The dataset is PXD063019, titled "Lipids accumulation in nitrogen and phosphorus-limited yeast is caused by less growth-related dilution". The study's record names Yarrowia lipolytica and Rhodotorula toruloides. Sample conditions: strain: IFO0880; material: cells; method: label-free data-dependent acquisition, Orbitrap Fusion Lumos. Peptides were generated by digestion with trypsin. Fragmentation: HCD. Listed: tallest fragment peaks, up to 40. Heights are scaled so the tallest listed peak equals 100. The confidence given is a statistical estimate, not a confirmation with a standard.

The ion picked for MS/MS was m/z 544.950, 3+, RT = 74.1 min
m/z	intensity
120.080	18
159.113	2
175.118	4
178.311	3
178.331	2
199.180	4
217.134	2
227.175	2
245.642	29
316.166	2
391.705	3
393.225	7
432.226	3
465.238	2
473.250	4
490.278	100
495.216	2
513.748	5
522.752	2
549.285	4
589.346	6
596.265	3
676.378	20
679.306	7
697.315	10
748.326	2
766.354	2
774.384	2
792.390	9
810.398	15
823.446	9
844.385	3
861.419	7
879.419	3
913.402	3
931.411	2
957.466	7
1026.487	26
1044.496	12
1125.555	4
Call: LDEHTTIFSVPFAR 0.99
Elemental formula: C75H113N19O22
Monoisotopic mass: 1631.8308 Da
Bonds covered: 9 of 13
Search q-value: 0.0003
Order not shown by the fragments: L1-H4, F12-A13
Peak annotations:
| m/z | ion |
|---|---|
| 120.080 | imm F |
| 175.118 | y1 |
| 245.642 | y4^2+ |
| 316.166 | internal PFA |
| 393.225 | y3 |
| 473.250 | y4-NH3 |
| 490.278 | y4 |
| 495.216 | b4 |
| 513.748 | b9-H2O^2+ |
| 522.752 | b9^2+ |
| 589.346 | y5 |
| 596.265 | b5 |
| 676.378 | y6 |
| 679.306 | b6-H2O |
| 697.315 | b6 |
| 792.390 | b7-H2O |
| 810.398 | b7 |
| 823.446 | y7 |
| 957.466 | b8 |
| 1026.487 | b9-H2O |
| 1044.496 | b9 |
| 1125.555 | b10-H2O |